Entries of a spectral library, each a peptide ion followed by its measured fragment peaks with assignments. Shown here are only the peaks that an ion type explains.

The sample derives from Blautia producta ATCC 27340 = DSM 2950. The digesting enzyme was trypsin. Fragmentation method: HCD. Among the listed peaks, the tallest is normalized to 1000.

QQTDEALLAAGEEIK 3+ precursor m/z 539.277
[102.0547,149] <Imm-E>
[129.0652,91] <int(AG)>
[129.1017,234] <y1-H2O>
[130.0862,102] <y1-NH3>
[147.1120,177] <y1>
[187.0706,156] <int(GE)>
[245.0754,77] <int(DE)>
[257.1232,80] <b2>
[260.1958,263] <y2>
[316.1119,256] <int(DEA)>
[371.2265,100] <y3-H2O>
[387.1474,148] <int(AGEE)>
[389.2382,96] <y3>
[417.1620,92] <int(TDEA)>
[456.1714,99] <b4-NH3>
[575.3010,646] <y5>
[584.2253,113] <b5-H2O>
[585.2150,106] <b5-NH3>
[602.2373,106] <b5>
[646.3374,781] <y6>
[655.2653,268] <b6-H2O>
[656.2511,217] <b6-NH3>
[673.2755,465] <b6>
[717.3737,1000] <y7>
[768.3480,234] <b7-H2O>
[786.3591,420] <b7>
[830.4555,367] <y8>
Match probability: 0.99

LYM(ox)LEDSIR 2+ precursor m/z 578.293
[102.0549,381] <Imm-E>
[136.0751,1000] <Imm-Y>
[175.1183,203] <y1>
[249.1583,271] <a2>
[490.2561,175] <y4>
[619.2992,153] <y5>
[732.3882,474] <y6>
[815.4180,377] <y7-CH4SO>
[879.4193,297] <y7>
Match probability: 0.90

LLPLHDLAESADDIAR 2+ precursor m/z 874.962
[102.0547,101] <Imm-E>
[110.0710,302] <Imm-H>
[175.1180,76] <y1>
[199.1791,128] <a2>
[227.1743,105] <b2>
[253.0928,147] <int(HD)>
[314.1685,131] <int(LAE)>
[324.2260,78] <b3>
[348.2012,104] <int(PLH)>
[359.2370,138] <y3>
[463.2277,186] <int(PLHD)>
[474.2635,105] <y4>
[574.3680,67] <b5>
[656.8062,646] <y12 2+>
[713.3477,63] <y13 2+>
[747.3597,173] <y7>
[752.8658,83] <y14-H2O 2+>
[761.8751,1000] <y14 2+>
[818.4156,89] <y15 2+>
[947.4385,395] <y9>
[1060.5254,290] <y10>
[1175.5487,579] <y11>
[1312.6052,339] <y12>
[1425.6808,109] <y13>
[1522.7365,143] <y14>
Match probability: 0.99

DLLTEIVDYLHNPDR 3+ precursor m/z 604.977
[110.0710,53] <Imm-H>
[136.0753,90] <Imm-Y>
[175.1182,180] <y1>
[187.1435,94] <int(LT-CO)>
[197.1278,93] <int(LT-H2O)>
[201.1226,1000] <a2>
[203.1015,84] <int(TE-CO)>
[213.0868,56] <int(PD)>
[215.1379,173] <int(LT)>
[229.1174,515] <b2>
[231.0966,302] <int(TE)>
[243.1320,60] <int(EI)>
[319.6533,55] <y5 2+>
[326.1702,103] <int(LTE-H2O)>
[328.1863,51] <int(IVD)>
[342.2011,68] <b3>
[344.1800,182] <int(LTE)>
[387.1968,213] <y3>
[443.2476,56] <b4>
[457.7239,64] <y7 2+>
[501.2397,260] <y4>
[515.2385,98] <y8 2+>
[564.7744,159] <y9 2+>
[621.3157,141] <y10 2+>
[638.2982,354] <y5>
[676.8285,62] <y11-H2O 2+>
[685.8383,88] <y11 2+>
[736.3578,154] <y12 2+>
[751.3819,185] <y6>
[914.4450,240] <y7>
[1029.4702,420] <y8>
[1128.5399,313] <y9>
[1241.6177,96] <y10>
Match probability: 0.99